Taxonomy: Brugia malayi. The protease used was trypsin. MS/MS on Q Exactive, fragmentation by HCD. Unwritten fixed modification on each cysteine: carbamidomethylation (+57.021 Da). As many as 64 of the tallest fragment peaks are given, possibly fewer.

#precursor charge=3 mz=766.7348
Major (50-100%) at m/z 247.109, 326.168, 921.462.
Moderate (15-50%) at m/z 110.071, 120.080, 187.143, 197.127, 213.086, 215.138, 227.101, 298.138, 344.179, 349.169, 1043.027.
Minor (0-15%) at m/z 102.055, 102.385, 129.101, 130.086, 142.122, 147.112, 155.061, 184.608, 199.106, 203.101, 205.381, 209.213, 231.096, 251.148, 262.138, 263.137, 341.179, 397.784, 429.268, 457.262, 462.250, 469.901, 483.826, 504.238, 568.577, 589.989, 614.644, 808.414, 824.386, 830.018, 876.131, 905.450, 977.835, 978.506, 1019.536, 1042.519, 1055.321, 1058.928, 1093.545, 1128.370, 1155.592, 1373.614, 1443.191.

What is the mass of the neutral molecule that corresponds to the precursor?
With 1.00728 as the proton mass, (m/z − 1.00728) × 3 = 2297.183 Da.

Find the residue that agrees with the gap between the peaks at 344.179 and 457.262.
The interval measures 113.083 and matches leucine or isoleucine (L/I), residue mass 113.084.

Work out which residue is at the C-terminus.
The residue is lysine (K).

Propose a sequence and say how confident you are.
ITEIPEAFELHLENSLISDK, 99%

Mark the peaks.
147.112,y1
262.138,y2
349.169,y3
462.250,y4
905.450,y8
1155.592,y10
808.414,y14 2+
921.462,y16 2+
1042.519,y18 2+
215.138,b2
344.179,b3
457.262,b4
129.101,y1-H2O
130.086,y1-NH3
197.127,b2-H2O
326.168,b3-H2O
187.143,a2
429.268,a4
199.106,int. PE-CO
203.101,int. TE-CO
213.086,int. TE-H2O
227.101,int. PE
231.096,int. TE
251.148,int. LH
298.138,int. PEA
102.055,imm E
110.071,imm H
120.080,imm F

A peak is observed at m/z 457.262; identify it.
Ion: b4. m/z: 457.262. Corresponds to the first 4 residues (ITEI), charge 1+.

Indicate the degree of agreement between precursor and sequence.
m/z (calc) = 766.7336; error = +1.5 ppm.

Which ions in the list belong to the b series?
b2, b3 and b4.

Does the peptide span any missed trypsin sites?
None were missed.